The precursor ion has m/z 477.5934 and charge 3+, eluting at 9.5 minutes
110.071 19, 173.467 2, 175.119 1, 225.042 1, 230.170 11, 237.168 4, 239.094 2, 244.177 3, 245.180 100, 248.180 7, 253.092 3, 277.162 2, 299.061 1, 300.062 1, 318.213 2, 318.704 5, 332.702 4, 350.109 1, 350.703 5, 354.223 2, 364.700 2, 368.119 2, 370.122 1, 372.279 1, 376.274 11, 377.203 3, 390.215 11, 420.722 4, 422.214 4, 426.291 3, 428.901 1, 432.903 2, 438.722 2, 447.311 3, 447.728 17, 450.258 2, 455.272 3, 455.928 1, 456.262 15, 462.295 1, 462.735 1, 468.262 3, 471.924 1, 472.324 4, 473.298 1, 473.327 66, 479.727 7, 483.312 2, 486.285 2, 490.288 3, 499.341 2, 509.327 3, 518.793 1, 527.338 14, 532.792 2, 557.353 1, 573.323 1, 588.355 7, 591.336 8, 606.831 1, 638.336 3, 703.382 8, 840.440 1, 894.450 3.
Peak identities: immonium H 110.071, whole tag 230.170, y2^2+ 237.168, b4^2+ 364.700, internal-HDD 368.119, y1 376.274, b1 377.203, y5^2+ 420.722, b5^2+ 422.214, b2-CH4SO 426.291, precursor-CH4SO^3+ 456.262, a2 462.295, y6-NH3^2+ 462.735, precursor-NH3^3+ 471.924, y2 473.327, b6^2+ 479.727, b2 490.288, b3-CH4SO 527.338, b3-H2O 573.323, y3 588.355, b3 591.336, y4 703.382, y5 840.440, b6-CH4SO 894.450
Leading candidate: [TMT6plex]-M[Oxidation]LTHDDPK[TMT6plex] [0.99]
Molecular formula: C56[13C]8H105N13[15N]2O19S
Theoretical neutral mass: 1429.7641 Da
Explained intensity: 49%
Cleavages seen: 7 of 7
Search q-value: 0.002
Source protein: Inosine/uridine-preferring nucleoside hydrolase domain-containing protein (CTHT_0060110, G0SEY2)
Location: 333-340
Cleavage: one end was not made by the enzyme

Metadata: Derived from Thermochaetoides thermophila. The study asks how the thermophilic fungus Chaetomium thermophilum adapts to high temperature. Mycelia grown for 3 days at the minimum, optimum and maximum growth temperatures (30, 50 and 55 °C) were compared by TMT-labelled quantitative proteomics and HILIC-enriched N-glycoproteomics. Sample details: strain: CGMCC 3.17990; material: mycelium; medium: CCM medium; time: 3 days growth; temperature: 30, 50 and 55 °C mixed in one TMT set; fraction: 9. The digesting enzyme was trypsin. Fragmentation was carried out by HCD, with Q Exactive Plus as the instrument.